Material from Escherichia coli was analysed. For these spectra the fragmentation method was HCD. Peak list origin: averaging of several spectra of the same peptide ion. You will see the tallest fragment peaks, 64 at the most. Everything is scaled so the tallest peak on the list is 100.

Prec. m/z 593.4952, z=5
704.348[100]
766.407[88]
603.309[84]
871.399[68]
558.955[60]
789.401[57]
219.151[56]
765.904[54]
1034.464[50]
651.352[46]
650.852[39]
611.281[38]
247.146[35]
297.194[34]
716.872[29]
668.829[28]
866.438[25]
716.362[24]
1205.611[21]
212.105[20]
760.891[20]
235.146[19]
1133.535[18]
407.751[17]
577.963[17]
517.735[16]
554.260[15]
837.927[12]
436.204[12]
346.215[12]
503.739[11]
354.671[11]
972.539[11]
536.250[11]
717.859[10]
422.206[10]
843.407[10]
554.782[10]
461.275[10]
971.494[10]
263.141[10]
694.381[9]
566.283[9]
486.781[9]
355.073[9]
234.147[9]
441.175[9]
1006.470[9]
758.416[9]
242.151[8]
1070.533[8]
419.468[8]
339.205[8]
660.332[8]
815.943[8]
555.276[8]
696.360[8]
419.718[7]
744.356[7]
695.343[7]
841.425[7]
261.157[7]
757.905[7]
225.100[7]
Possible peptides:
#1 SHDTIGPYYVVGPGIAMPHARPEEGANK (very strong, 99%)
Elemental formula: C131H199N37O40S | Calculated monoisotopic mass: 2962.4396 Da | Explained intensity: 57% | Backbone bonds with an ion: 19 of 27
Labelled peaks: 212.11: GPG internal, 225.10: b2, 235.15: YV-CO internal, 242.15: GIA internal, 261.16: y2, 263.14: YV internal, 339.21: PGIA internal, 354.67: b7^2, 436.20: b8^2, 441.18: b4, 517.74: b9^2, 536.25: b5-H2O, 554.26: b5, 554.78: y10^2, 555.28: y10^2 13C, 558.96: y16^3, 577.96: y17^3, 603.31: y11^2, 611.28: b6, 668.83: y12^2, 695.34: y13-H2O^2, 704.35: y13^2, 744.36: y7, 760.89: y14^2, 789.40: y15^2, 837.93: y16^2, 843.41: a8, 866.44: y17^2, 871.40: b8, 971.49: y9, 1006.47: a9, 1034.46: b9, 1133.54: b10, 1205.61: y11